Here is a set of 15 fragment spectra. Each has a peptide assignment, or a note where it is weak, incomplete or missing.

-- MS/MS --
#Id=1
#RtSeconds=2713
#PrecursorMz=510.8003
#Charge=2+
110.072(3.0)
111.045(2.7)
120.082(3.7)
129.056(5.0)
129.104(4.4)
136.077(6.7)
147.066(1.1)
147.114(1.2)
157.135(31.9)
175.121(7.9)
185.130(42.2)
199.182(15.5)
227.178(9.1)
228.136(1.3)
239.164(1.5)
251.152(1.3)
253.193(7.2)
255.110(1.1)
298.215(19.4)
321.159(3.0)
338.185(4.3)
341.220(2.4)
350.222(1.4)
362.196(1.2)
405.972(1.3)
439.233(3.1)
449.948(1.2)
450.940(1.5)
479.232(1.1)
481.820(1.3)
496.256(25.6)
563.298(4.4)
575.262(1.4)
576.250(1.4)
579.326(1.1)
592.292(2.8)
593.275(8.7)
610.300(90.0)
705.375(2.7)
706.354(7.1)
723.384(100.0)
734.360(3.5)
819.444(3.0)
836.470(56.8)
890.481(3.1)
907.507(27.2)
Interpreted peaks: 175.121 y1+ +R, 338.185 y2+ +Y, 439.233 y3+ +T, 496.256 y4+ +G, 610.300 y5+ +N, 723.384 y6+ +L, 362.196 y6++, 836.470 y7+ +I, 907.507 y8+ +A, 185.130 b2+ +LA, 298.215 b3+ +I, 321.159 y2-NH3+, 479.232 y4-NH3+, 592.292 y5-H2O+, 593.275 y5-NH3+, 705.375 y6-H2O+, 706.354 y6-NH3+, 819.444 y7-NH3+, 890.481 y8-NH3+, 157.135 a2+, 199.182 IL-CO internal, 227.178 IL internal, 228.136 LN internal, 341.220 ILN internal, 136.077 imm(Y)
Match: LAILNGTYR - confident

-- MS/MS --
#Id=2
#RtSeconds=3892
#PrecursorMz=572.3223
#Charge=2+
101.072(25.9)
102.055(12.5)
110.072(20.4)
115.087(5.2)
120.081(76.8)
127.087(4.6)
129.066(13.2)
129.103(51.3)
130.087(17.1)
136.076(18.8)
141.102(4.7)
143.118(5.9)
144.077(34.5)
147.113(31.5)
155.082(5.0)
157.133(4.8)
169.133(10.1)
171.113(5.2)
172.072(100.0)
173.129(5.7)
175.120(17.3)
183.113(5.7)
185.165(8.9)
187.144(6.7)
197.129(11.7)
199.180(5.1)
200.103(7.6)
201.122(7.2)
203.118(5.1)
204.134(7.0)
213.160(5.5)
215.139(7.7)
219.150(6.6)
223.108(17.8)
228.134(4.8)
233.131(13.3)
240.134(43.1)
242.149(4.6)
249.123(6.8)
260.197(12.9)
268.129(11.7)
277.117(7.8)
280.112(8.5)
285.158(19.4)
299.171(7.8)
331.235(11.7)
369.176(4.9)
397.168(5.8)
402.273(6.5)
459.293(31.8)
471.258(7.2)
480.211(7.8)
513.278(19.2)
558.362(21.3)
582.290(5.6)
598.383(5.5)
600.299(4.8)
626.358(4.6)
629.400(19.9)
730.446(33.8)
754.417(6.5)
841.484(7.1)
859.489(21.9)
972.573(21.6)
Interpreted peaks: 147.113 y1+ +K, 260.197 y2+ +I, 331.235 y3+ +A, 402.273 y4+ +A, 459.293 y5+ +G, 558.362 y6+ +V, 629.400 y7+ +A, 730.446 y8+ +T, 859.489 y9+ +E, 972.573 y10+ +L, 172.072 b1+ +(carb)-Q, 285.158 b2+ +L, 129.103 y1-H2O+, 130.087 y1-NH3+, 841.484 y9-H2O+, 268.129 b2-NH3+, 144.077 a1+, 129.066 GA internal, 143.118 AV-CO internal, 171.113 AV internal, 200.103 GAA internal, 228.134 AVG internal, 299.171 AVGA internal, 101.072 imm(Q), 102.055 imm(E)
Match: (carb)-QLETAVGAAIK - confident

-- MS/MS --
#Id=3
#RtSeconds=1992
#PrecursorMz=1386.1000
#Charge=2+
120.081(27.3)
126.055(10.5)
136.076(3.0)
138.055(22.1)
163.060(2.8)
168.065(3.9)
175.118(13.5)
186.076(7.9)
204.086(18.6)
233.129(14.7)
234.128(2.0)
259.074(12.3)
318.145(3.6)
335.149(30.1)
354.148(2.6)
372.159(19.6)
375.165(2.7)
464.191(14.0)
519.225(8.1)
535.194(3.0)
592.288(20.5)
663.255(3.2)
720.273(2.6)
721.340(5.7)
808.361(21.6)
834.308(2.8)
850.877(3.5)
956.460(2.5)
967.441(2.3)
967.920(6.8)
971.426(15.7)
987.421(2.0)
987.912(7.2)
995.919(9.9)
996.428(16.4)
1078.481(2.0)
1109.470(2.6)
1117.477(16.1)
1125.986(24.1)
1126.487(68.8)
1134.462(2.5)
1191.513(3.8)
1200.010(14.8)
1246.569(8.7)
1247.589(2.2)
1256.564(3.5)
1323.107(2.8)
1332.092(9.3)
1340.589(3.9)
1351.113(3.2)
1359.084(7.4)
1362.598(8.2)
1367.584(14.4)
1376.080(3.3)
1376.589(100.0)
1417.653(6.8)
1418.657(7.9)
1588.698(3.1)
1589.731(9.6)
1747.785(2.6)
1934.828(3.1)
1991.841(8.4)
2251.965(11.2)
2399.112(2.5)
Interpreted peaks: 175.118 y1+ +R, 335.149 y2+ +C(cam), 464.191 y3+ +E, 592.288 y4+ +K, 721.340 y5+ +E, 808.361 y6+ +S, 971.426 y7+ +Y, 1246.569 y9+ +KF, 1417.653 y11+ +GN, 1589.731 y13+ +GN(deam), 1934.828 y16+ +GC(cam)Q, 967.920 y16++, 1991.841 y17+ +G, 996.428 y17++, 2251.965 y19+ +PY, 1126.487 y19++, 1200.010 y20++ +F, 1256.564 y21++ +L, 850.877 y14-NH3++, 987.421 y17-H2O++, 987.912 y17-NH3++, 1117.477 y19-H2O++, 1191.513 y20-NH3++, 318.145 PYG internal, 375.165 PYGG internal, 535.194 PYGGC(cam) internal, 663.255 PYGGC(cam)Q internal, 120.081 imm(F), 136.076 imm(Y), 1418.657 y11+ iso1
Match: C(cam)VLFPYGGC(cam)QGN(deam)GNKFYSEKEC(cam)R - likely / C(cam)VLFPYGGC(cam)Q(deam)GNGNKFYSEKEC(cam)R - unlikely
Positional isomers that this scan does not fully resolve.

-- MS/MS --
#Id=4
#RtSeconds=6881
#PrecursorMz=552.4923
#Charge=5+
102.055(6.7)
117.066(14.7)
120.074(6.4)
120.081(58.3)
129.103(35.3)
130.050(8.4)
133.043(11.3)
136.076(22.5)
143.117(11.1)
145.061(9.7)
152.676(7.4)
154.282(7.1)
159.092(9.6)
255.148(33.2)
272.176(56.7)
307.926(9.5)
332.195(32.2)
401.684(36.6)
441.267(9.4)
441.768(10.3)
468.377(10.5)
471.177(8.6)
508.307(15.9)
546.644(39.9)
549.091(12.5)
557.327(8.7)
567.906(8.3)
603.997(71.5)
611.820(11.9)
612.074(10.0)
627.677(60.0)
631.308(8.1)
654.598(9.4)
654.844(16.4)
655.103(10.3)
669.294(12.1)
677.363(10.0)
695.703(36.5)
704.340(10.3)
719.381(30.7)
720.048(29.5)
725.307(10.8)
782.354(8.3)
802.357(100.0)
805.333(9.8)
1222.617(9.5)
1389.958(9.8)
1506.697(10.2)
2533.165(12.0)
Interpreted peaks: 272.176 y2+ +PR, 441.267 y8++, 508.307 y14+++, 546.644 y15+++ +D, 603.997 y17+++ +GD, 627.677 y18+++ +A, 695.703 y20+++ +GF, 719.381 y21+++ +A, 1222.617 y23++ +C(cam)K, 145.061 b2+ +GS, 255.148 y2-NH3+, 117.066 a2+, 549.091 parent-NH3^5, 120.081 imm(F), 133.043 imm(C(cam)), 441.768 y8++ iso1
Match: GSGLC(cam)KAGFAGDDAPRAVFPSIVGRPR - probable

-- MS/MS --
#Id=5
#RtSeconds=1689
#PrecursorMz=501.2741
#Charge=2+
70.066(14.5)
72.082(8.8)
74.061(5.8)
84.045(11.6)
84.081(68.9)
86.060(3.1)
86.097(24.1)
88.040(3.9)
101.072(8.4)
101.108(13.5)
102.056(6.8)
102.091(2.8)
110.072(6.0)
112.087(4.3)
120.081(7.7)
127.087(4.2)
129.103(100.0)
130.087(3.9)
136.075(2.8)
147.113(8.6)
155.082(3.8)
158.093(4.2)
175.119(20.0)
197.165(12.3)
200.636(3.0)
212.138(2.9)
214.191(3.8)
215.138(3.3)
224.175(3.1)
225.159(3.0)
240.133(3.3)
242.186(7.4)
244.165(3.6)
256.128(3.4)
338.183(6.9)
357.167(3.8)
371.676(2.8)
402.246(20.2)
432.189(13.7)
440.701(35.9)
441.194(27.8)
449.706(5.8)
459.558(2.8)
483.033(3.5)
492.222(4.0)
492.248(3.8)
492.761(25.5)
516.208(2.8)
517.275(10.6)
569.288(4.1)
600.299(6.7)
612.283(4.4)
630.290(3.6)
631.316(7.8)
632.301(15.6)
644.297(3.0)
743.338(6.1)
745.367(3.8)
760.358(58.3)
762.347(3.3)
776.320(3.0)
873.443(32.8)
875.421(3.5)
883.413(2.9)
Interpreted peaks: 175.119 y1+ +R, 402.246 y4+ +AGV, 517.275 y5+ +D, 632.301 y6+ +N(deam), 760.358 y7+ +Q, 873.443 y8+ +I, 242.186 b2+ +KI, 600.299 b5+ +QN(deam)D, 158.093 y1-NH3+, 743.338 y7-NH3+, 371.676 y7-H2O++, 224.175 b2-H2O+, 225.159 b2-NH3+, 101.108 a1+, 214.191 a2+, 492.761 parent-NH3++, 72.082 imm(V), 84.045 imm(Q-NH3), 84.081 imm(K-NH3), 86.097 imm(L/I), 88.040 imm(D), 101.072 imm(Q), 112.087 imm(R-NH3)
Match: KIQN(deam)DAGVR - likely / KIQ(deam)NDAGVR - unlikely
Positional isomers that this scan does not fully resolve.

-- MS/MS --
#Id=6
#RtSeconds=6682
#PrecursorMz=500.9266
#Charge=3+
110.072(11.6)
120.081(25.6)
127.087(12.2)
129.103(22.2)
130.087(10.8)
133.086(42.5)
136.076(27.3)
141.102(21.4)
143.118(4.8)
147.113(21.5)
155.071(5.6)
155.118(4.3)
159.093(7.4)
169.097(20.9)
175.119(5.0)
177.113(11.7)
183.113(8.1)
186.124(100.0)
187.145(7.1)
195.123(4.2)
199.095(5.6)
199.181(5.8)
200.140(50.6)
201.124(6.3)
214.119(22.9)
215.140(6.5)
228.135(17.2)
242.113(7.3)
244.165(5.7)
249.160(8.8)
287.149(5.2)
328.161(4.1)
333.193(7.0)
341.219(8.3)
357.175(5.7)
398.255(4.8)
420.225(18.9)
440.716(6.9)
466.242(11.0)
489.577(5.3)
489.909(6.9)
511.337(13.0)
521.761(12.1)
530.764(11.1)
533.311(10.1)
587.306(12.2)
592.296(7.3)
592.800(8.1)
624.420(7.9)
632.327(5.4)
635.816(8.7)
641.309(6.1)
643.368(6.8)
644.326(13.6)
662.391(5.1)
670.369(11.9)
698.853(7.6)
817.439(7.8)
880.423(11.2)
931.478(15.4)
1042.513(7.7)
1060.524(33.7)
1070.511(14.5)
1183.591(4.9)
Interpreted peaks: 147.113 y1+ +K, 333.193 y2+ +W, 420.225 y3+ +S, 533.311 y4+ +I, 670.369 y5+ +H, 817.439 y6+ +F, 931.478 y7+ +N, 466.242 y7++, 1060.524 y8+ +Q(deam), 530.764 y8++, 587.306 y9++ +I, 644.326 y10++ +N, 214.119 b2+ +NV, 328.161 b3+ +N, 129.103 y1-H2O+, 130.087 y1-NH3+, 1042.513 y8-H2O+, 521.761 y8-H2O++, 635.816 y10-NH3++, 186.124 a2+, 183.113 IS-H2O internal, 200.140 NI-CO internal, 201.124 IS internal, 228.135 NI internal, 357.175 NIQ(deam) internal, 110.072 imm(H), 120.081 imm(F), 159.093 imm(W)
Match: NVNIQ(deam)NFHISWK - confident

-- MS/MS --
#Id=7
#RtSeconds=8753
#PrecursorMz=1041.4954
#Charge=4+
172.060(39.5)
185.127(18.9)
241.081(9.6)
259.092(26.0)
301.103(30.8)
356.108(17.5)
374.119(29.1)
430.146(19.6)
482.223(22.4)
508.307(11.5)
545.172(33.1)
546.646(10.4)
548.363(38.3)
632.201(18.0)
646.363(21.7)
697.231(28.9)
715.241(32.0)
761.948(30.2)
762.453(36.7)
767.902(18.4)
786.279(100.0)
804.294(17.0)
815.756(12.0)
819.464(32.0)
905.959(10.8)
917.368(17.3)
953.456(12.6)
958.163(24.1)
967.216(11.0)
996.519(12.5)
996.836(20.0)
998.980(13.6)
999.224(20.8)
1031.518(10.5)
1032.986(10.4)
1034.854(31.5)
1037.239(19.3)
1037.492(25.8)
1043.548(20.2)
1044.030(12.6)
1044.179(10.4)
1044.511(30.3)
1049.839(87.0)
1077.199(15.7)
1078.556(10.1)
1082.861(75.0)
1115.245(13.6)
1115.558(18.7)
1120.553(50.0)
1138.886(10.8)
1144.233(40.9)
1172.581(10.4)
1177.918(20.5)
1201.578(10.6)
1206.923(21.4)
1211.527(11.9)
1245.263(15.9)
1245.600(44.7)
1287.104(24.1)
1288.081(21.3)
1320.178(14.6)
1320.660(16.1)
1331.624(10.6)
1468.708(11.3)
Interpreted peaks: 761.948 y14++, 508.307 y14+++, 819.464 y15++ +D, 546.646 y15+++, 1078.556 y21++, 958.163 y28+++, 996.519 y29+++ +D, 1049.839 y30+++ +C(cam), 1082.861 y31+++ +V, 1120.553 y32+++ +L, 1144.233 y33+++ +A, 1177.918 y34+++ +T, 1206.923 y35+++ +S, 1245.263 y36+++ +D, 172.060 b1+ +(ac)-E, 301.103 b2+ +E, 430.146 b3+ +E, 545.172 b4+ +D, 632.201 b5+ +S, 804.294 b7+ +TA, 917.368 b8+ +L, 715.241 b6-H2O+, 786.279 b7-H2O+, 1037.239 parent-NH3++++, 185.127 AL internal, 241.081 EE-H2O internal, 259.092 EE internal, 356.108 EED-H2O internal, 374.119 EED internal, 762.453 y14++ iso1, 1037.492 parent-NH3++++ iso1, 1245.600 y36+++ iso1
Match: (ac)-EEEDSTALVC(cam)DNGSGLC(cam)KAGFAGDDAPRAVFPSIVGRPR - probable

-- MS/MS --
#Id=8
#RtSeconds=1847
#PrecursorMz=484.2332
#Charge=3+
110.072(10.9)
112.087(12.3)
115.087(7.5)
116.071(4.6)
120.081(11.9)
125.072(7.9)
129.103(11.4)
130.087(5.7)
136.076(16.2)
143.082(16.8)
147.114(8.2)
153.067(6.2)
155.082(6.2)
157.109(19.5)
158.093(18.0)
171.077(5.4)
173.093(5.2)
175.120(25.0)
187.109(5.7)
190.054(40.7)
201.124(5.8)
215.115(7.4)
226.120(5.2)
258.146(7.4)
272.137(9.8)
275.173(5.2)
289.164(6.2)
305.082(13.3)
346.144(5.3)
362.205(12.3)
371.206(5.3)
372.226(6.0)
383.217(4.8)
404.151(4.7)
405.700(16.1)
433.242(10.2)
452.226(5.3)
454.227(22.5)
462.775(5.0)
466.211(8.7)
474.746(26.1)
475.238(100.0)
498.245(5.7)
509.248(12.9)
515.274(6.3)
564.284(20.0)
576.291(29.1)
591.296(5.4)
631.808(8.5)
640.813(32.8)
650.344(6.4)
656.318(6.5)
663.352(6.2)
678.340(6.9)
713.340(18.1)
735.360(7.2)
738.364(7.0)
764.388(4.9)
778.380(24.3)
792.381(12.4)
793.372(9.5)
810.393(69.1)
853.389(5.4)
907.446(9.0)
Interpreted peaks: 175.120 y1+ +R, 289.164 y3+ +GG, 452.226 y4+ +Y, 509.248 y5+ +G, 656.318 y6+ +F, 713.340 y7+ +G, 810.393 y8+ +P, 405.700 y8++, 576.291 y11++ +GQR, 640.813 y12++ +E, 171.077 b2+ +(ac)-GA, 157.109 y1-H2O+, 158.093 y1-NH3+, 215.115 y2-NH3+, 272.137 y3-NH3+, 793.372 y8-NH3+, 475.238 y9-NH3++, 631.808 y12-H2O++, 153.067 b2-H2O+, 143.082 a2+, 155.082 PG internal, 112.087 imm(R-NH3), 120.081 imm(F), 136.076 imm(Y)
Match: (ac)-GAEGQRPGFGYGGR - confident

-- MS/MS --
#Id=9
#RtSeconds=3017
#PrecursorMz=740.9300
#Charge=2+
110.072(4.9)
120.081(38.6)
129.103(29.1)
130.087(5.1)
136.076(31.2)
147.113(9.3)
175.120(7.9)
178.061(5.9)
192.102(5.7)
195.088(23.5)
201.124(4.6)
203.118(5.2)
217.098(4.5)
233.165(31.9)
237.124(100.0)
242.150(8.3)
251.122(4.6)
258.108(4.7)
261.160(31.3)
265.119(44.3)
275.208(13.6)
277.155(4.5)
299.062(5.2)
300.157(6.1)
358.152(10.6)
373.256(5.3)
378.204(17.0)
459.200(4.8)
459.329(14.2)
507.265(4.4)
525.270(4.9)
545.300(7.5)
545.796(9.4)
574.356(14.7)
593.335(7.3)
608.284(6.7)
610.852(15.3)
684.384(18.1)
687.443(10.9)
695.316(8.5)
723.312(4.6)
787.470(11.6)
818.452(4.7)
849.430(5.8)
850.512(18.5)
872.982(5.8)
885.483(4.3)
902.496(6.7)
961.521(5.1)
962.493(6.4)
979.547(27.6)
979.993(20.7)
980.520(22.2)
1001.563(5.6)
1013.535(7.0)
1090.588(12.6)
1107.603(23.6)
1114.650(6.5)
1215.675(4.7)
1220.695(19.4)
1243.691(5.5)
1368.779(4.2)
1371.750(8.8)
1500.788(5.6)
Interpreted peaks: 147.113 y1+ +K, 275.208 y2+ +K, 459.329 y4+ +AI, 574.356 y5+ +D, 687.443 y6+ +L, 850.512 y7+ +Y, 979.547 y8+ +E, 1107.603 y9+ +Q, 1220.695 y10+ +L, 610.852 y10++, 684.384 y11++ +F, 261.160 b2+ +LF, 129.103 y1-H2O+, 130.087 y1-NH3+, 1090.588 y9-NH3+, 545.300 y9-H2O++, 545.796 y9-NH3++, 233.165 a2+, 242.150 LQ internal, 258.108 QE internal, 277.155 YL internal, 300.157 LDA internal, 120.081 imm(F), 136.076 imm(Y)
Match: LFLQEYLDAIKK - probable

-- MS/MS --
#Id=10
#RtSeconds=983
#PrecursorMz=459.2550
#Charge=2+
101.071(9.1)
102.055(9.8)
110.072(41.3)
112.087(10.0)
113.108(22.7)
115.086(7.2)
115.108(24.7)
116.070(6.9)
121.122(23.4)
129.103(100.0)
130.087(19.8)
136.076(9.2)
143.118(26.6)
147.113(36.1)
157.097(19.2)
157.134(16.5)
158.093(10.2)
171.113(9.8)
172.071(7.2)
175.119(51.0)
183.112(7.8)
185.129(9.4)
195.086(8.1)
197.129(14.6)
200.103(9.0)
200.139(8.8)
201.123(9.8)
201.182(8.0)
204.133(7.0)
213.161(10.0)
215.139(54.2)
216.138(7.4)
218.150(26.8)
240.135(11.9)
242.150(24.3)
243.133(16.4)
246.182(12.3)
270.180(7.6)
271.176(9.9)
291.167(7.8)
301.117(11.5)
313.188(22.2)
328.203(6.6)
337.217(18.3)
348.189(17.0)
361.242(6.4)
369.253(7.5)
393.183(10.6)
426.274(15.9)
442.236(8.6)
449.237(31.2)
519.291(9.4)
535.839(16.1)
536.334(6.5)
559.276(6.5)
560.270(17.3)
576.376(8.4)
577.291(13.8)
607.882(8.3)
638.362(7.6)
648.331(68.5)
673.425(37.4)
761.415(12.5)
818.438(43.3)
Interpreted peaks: 147.113 y1+ +K, 204.133 y2+ +G, 291.167 y3+ +S, 348.189 y4+ +G, 449.237 y5+ +T, 577.291 y6+ +Q, 648.331 y7+ +A, 761.415 y8+ +I, 818.438 y9+ +G, 157.097 b2+ +VG, 270.180 b3+ +I, 130.087 y1-NH3+, 559.276 y6-H2O+, 560.270 y6-NH3+, 129.103 a2+, 242.150 GIA internal, 313.188 IAQ internal, 101.071 imm(Q)
Match: VGIAQTGSGK - confident

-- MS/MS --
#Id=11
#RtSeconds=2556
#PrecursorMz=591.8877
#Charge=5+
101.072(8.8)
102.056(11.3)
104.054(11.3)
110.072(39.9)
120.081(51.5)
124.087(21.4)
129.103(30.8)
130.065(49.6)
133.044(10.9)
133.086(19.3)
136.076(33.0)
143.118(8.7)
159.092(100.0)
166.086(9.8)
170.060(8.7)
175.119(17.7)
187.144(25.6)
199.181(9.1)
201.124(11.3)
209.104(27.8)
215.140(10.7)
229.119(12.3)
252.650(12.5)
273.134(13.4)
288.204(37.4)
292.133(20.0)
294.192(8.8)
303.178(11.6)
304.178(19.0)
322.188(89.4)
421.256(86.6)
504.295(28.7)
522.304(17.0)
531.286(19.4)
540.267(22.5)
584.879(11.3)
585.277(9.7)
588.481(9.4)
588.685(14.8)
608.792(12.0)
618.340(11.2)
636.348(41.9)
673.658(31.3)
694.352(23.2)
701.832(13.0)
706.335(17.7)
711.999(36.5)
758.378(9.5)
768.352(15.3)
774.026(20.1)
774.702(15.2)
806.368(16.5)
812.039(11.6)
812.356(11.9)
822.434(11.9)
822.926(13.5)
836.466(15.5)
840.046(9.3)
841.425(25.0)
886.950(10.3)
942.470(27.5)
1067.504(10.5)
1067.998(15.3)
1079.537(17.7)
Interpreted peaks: 175.119 y1+ +R, 288.204 y2+ +L, 531.286 y4+ +NE, 694.352 y5+ +Y, 841.425 y6+ +F, 942.470 y7+ +T, 1079.537 y8+ +H, 540.267 y8++, 608.792 y9++ +H, 701.832 y10++ +W, 758.378 y11++ +I, 886.950 y13++ +EK, 673.658 y15+++ +DM, 1067.504 y16++ +D, 711.999 y16+++, 774.026 y17+++ +W, 812.039 y18+++ +N, 421.256 b4+, 522.304 b5+ +T, 636.348 b6+ +N, 822.434 b7+ +W, 504.295 b5-H2O+, 252.650 b5-H2O++, 618.340 b6-H2O+, 588.481 parent-NH3^5, 187.144 IT-CO internal, 215.140 IT internal, 102.056 imm(E), 104.054 imm(M), 110.072 imm(H), 120.081 imm(F), 136.076 imm(Y), 159.092 imm(W), 588.685 parent-NH3^5 iso1, 1067.998 y16++ iso1
Match: HGIITNWDDMEKIWHHTFYNELR - confident

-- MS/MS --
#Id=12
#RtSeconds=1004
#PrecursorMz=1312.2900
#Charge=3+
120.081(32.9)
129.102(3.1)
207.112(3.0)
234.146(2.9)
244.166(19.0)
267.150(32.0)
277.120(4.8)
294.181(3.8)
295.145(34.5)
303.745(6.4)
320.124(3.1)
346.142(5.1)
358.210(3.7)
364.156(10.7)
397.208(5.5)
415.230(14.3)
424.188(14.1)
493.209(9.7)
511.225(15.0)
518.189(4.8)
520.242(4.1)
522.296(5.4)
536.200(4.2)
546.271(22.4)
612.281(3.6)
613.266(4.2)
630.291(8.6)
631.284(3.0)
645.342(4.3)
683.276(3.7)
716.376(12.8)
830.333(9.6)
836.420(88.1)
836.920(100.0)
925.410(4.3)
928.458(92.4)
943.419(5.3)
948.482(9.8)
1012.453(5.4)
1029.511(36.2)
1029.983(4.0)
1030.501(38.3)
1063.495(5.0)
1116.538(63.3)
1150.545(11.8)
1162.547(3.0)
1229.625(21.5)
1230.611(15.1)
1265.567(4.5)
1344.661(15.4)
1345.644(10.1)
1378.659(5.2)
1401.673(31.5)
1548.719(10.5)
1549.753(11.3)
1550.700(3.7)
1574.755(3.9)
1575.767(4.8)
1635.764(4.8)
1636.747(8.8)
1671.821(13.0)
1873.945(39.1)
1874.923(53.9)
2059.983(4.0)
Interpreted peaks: 234.146 y2+ +SK, 397.208 y3+ +Y, 948.482 y8+, 1063.495 y9+ +D, 1150.545 y10+ +S, 1265.567 y11+ +D, 1378.659 y12+ +L, 1574.755 y14+ +PV, 1671.821 y15+ +P, 836.420 y15++, 1873.945 y17+ +TT, 129.102 y1-H2O+, 928.458 y17-H2O++, 294.181 PPV internal, 522.296 PPVLD internal, 120.081 imm(F), 836.920 y15++ iso1, 1575.767 y14+ iso1
Match: SDIAVEWESNGQPENNYKTTPPVLDSDGSFFLYSK - probable

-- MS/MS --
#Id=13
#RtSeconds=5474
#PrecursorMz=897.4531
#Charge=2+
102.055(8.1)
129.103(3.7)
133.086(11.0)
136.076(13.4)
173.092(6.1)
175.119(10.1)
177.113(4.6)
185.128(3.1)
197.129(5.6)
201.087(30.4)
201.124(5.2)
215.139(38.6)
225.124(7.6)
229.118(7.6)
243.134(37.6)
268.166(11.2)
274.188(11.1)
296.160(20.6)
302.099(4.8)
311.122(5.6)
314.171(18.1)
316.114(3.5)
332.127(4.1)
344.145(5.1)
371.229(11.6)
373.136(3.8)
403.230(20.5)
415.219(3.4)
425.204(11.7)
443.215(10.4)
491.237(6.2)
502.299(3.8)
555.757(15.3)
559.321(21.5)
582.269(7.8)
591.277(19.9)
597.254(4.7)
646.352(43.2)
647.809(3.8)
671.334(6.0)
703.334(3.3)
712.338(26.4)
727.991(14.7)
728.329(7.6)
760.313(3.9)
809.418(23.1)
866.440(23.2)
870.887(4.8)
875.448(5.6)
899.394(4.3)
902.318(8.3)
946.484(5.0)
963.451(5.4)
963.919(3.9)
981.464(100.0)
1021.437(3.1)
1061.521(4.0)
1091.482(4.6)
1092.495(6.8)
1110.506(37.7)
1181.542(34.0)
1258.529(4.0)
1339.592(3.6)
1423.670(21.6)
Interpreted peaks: 175.119 y1+ +R, 274.188 y2+ +V, 403.230 y3+ +E, 502.299 y4+ +V, 559.321 y5+ +G, 646.352 y6+ +S, 809.418 y7+ +Y, 866.440 y8+ +G, 981.464 y9+ +D, 491.237 y9++, 1110.506 y10+ +E, 555.757 y10++, 1181.542 y11+ +A, 591.277 y11++, 1423.670 y13+ +EL, 712.338 y13++, 215.139 b2+ +LT, 963.451 y9-H2O+, 1092.495 y10-H2O+, 582.269 y11-H2O++, 703.334 y13-H2O++, 197.129 b2-H2O+, 173.092 AE-CO internal, 185.128 LA internal, 201.087 AE internal, 201.124 VE-CO internal, 225.124 EL-H2O internal, 229.118 VE internal, 243.134 EL internal, 296.160 ELA-H2O internal, 302.099 EDG internal, 314.171 ELA internal, 316.114 AED internal, 373.136 AEDG internal, 443.215 ELAE internal, 102.055 imm(E), 136.076 imm(Y)
Match: LTRELAEDGYSGVEVR - confident

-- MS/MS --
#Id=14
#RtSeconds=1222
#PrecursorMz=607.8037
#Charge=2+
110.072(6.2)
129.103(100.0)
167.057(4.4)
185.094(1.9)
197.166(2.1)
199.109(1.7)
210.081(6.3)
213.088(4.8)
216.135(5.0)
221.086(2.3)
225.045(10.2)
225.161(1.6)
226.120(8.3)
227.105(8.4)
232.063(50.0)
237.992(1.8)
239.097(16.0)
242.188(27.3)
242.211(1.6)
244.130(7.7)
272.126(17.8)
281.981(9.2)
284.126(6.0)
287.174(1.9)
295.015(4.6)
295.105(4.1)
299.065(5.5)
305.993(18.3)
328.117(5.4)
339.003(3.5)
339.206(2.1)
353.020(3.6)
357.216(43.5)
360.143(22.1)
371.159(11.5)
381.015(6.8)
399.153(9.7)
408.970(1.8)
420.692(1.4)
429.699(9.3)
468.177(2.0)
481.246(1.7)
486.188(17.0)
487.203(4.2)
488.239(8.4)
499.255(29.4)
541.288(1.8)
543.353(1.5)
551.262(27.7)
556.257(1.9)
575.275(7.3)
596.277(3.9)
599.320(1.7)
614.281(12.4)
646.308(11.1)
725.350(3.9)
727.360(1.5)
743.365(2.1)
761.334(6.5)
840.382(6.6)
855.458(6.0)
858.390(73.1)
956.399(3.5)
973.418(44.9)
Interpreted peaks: 360.143 y3+ +PED, 488.239 y4+ +K, 575.275 y5+ +S, 646.308 y6+ +A, 761.334 y7+ +D, 858.390 y8+ +P, 429.699 y8++, 973.418 y9+ +D, 551.262 y10++ +K, 242.188 b2+ +IK, 357.216 b3+ +D, 727.360 b7+, 855.458 b8+ +K, 541.288 b10++ +PE, 840.382 y8-H2O+, 420.692 y8-H2O++, 956.399 y9-NH3+, 225.161 b2-NH3+, 339.206 b3-H2O+, 185.094 DP-CO internal, 199.109 PE-CO internal, 213.088 DP internal, 216.135 SK internal, 227.105 PE internal, 244.130 KD internal, 284.126 PDA internal, 287.174 ASK internal, 328.117 DPD internal, 371.159 PDAS internal, 399.153 DPDA internal, 499.255 PDASK internal
Match: IKDPDASKPED - confident

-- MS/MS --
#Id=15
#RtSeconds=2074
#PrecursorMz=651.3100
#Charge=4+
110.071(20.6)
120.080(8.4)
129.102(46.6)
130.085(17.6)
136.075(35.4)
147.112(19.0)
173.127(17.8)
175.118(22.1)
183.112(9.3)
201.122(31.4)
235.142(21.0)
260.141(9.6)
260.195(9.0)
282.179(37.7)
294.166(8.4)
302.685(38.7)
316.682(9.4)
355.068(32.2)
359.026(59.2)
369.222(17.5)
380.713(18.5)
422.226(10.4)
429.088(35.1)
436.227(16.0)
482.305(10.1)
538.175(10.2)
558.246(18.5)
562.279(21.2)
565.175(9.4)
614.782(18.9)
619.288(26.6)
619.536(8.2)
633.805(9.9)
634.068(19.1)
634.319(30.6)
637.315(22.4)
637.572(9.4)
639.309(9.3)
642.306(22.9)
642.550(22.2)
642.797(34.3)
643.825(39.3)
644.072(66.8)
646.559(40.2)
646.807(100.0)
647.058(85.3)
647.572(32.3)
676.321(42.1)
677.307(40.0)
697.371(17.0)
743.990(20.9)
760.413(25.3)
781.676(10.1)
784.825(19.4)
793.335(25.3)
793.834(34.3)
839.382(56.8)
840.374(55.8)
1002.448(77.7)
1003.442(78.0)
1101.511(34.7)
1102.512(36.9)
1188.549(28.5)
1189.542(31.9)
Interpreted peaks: 147.112 y1+ +K, 562.279 y6+, 676.321 y7+ +N, 839.382 y8+ +Y, 1002.448 y9+ +Y, 1101.511 y10+ +V, 1188.549 y11+ +S, 129.102 y1-H2O+, 130.085 y1-NH3+, 642.306 y12-H2O++, 642.797 y12-NH3++, 646.559 parent-H2O++++, 110.071 imm(H), 136.075 imm(Y), 646.807 parent-H2O++++ iso1, 647.058 parent-H2O++++ iso2, 1102.512 y10+ iso1
Match: YHGDSDLQLDRISVYYNEATGGK with an M+1 precursor - probable

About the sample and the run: The specimen is from Homo sapiens. The technique used to fragment the peptides was HCD.